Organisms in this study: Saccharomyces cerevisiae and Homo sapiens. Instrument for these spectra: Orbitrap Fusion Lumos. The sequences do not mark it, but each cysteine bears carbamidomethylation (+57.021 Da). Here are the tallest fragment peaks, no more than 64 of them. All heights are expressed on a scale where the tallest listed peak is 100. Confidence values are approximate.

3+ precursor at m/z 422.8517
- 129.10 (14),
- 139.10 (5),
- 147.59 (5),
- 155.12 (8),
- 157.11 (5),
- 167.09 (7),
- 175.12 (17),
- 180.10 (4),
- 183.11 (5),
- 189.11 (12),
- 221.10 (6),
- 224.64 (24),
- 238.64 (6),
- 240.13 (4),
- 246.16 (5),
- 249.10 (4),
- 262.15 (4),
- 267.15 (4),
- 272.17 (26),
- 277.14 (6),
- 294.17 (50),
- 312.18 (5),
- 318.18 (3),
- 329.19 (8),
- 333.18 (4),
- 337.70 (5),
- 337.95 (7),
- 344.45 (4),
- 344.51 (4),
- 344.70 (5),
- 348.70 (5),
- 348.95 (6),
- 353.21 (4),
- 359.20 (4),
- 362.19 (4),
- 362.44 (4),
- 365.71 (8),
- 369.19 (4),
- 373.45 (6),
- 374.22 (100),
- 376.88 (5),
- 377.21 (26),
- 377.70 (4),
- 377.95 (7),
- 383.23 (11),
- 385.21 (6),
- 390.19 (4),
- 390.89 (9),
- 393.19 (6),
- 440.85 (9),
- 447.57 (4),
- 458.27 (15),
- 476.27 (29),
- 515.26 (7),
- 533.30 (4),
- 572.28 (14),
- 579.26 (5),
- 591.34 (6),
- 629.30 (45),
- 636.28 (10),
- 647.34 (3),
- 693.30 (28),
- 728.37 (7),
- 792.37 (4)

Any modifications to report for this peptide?
Yes, the peptide has phosphorylation on T3 and oxidation on M9.

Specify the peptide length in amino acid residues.
11 residues long.

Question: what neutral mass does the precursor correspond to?
1265.533 Da [(m/z − 1.00728) × 3].

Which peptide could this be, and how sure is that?
#1 RHT[Phospho]VGGGEM[Oxidation]AR	0.99

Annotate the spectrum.
294.17 b2 | 629.30 y7-CH4SO | 476.27 b4-H3PO4 | 693.30 y7 | 377.21 b3-H3PO4 | 175.12 y1 | 572.28 y6-CH4SO | 189.11 b3-H3PO4 2+ | 636.28 y6 | 329.19 y3-CH4SO | 515.26 y5-CH4SO | 728.37 y8-CH4SO | 393.19 y3 | 277.14 b2-NH3 | 238.64 b4-H3PO4 2+ | 246.16 y2 | 157.11 y1-H2O | 147.59 b2 2+ | 579.26 y5 | 390.19 p-H3PO4 3+ | 267.15 b5-H3PO4 2+ | 533.30 b5-H3PO4 | 792.37 y8 | 647.34 b7-H3PO4